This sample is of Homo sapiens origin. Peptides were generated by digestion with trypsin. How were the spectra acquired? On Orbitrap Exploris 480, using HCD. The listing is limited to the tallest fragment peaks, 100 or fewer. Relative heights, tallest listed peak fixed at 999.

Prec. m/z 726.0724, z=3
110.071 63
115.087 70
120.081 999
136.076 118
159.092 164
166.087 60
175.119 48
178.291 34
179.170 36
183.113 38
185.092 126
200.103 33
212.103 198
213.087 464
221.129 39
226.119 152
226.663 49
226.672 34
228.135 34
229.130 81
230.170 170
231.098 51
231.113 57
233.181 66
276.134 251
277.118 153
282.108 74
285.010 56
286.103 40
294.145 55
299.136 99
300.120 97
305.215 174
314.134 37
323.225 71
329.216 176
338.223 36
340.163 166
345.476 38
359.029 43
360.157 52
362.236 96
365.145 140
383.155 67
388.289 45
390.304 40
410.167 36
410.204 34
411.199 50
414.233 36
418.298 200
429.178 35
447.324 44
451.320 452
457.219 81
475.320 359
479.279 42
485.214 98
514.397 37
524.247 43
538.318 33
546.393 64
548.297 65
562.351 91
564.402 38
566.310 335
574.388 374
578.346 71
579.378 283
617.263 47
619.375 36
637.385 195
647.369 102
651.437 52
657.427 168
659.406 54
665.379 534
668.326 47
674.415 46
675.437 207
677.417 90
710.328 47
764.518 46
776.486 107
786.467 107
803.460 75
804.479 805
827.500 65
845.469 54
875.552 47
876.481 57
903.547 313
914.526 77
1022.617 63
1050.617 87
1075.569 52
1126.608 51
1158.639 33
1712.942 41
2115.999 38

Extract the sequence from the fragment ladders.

Precursor m/z = 726.0724, charge = 3+, neutral mass = 2175.195 Da.

y-ion series, C-terminus onward, starting at 19.018 (water plus a proton):
y1 451.320: +432.302 = K(+304.21)
y2 579.378: +128.058 = Q
y4 827.500: +248.122 = possibly F + T (order not shown)
y5 914.526: +87.026 = S
y7 1126.608: +212.082 = possibly D + P (order not shown)
Step from the final y ion to the whole peptide (MH+): 1049.59 = a gap of unknown composition

The b ions, taken from the N-terminus, build up from a proton (1.007):
b1 362.236: +361.229 = G with the terminal +304.21
b2 475.320: +113.084 = L/I
b3 574.388: +99.068 = V
b4 675.437: +101.049 = T
b5 804.479: +129.042 = E
b6 903.547: +99.068 = V
b7 1050.617: +147.070 = F

Result: (+304.21)-GLVTEVF(212.082 Da)S(248.122 Da)QK(+304.21), incomplete where a mass is shown. Leu and Ile weigh the same, so both are written L.

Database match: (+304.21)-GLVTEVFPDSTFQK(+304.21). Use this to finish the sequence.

212.082 Da is PD, whose residues add up to 212.080.
248.122 Da is TF, whose residues add up to 248.116.
Whole peptide: calculated 2175.207 Da, measured 2175.195.

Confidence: secure, 99%
Peaks accounted for: {"120.081": "Imm-F", "282.108": "internal PDS-H2O", "300.120": "internal PDS", "305.215": "whole tag", "360.157": "internal FPD", "362.236": "b_1+", "447.324": "a_2+", "451.320": "y_1+", "475.320": "b_2+", "546.393": "a_3+", "562.351": "y_2-NH3+", "574.388": "b_3+", "579.378": "y_2+", "657.427": "b_4-H2O+", "675.437": "b_4+", "776.486": "a_5+", "786.467": "b_5-H2O+", "804.479": "b_5+", "827.500": "y_4+", "875.552": "a_6+", "903.547": "b_6+", "914.526": "y_5+", "1022.617": "a_7+", "1050.617": "b_7+", "1126.608": "y_7+"}